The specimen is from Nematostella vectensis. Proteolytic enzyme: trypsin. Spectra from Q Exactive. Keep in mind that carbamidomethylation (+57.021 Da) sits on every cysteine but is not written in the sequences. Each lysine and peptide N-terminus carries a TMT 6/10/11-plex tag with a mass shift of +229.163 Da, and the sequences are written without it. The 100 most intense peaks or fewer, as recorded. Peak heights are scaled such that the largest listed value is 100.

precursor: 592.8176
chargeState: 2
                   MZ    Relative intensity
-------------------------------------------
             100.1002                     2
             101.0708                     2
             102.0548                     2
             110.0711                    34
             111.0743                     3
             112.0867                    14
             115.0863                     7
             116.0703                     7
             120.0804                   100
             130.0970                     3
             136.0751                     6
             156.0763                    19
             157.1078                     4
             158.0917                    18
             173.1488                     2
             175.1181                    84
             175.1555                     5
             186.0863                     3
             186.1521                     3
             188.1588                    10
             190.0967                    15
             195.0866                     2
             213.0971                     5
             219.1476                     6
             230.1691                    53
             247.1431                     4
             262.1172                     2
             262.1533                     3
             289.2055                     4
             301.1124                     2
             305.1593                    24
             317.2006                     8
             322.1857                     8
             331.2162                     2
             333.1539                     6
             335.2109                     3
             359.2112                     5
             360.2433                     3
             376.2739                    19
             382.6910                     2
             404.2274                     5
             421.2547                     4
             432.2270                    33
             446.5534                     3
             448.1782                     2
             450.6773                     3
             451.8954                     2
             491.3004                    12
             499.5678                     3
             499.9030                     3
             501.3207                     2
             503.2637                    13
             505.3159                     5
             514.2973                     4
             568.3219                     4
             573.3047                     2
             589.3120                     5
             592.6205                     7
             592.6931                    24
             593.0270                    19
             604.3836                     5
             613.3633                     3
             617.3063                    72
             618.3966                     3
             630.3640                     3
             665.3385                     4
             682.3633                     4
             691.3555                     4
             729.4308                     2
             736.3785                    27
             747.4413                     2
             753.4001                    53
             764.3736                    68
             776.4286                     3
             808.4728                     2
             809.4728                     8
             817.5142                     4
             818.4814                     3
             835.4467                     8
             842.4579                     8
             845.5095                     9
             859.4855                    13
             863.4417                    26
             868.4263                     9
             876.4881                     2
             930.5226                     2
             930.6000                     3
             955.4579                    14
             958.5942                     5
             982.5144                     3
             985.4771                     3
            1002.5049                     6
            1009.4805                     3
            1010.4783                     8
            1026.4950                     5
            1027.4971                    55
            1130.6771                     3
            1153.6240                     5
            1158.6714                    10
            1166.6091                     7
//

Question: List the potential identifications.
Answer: SDANFVFR (confident)

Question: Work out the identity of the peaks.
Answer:
- 175.12: y1
- 322.19: y2
- 421.25: y3
- 568.32: y4
- 682.36: y5
- 753.40: y6
- 868.43: y7
- 317.20: b1
- 432.23: b2
- 503.26: b3
- 617.31: b4
- 764.37: b5
- 863.44: b6
- 157.11: y1-H2O
- 158.09: y1-NH3
- 305.16: y2-NH3
- 665.34: y5-NH3
- 736.38: y6-NH3
- 289.21: a1
- 589.31: a4
- 835.45: a6
- 186.09: internal AN
- 219.15: internal FV-CO
- 247.14: internal FV
- 262.12: internal NF
- 301.11: internal DAN
- 333.15: internal ANF
- 448.18: internal DANF
- 112.09: Imm-R-NH3
- 120.08: Imm-F
- 230.17: whole tag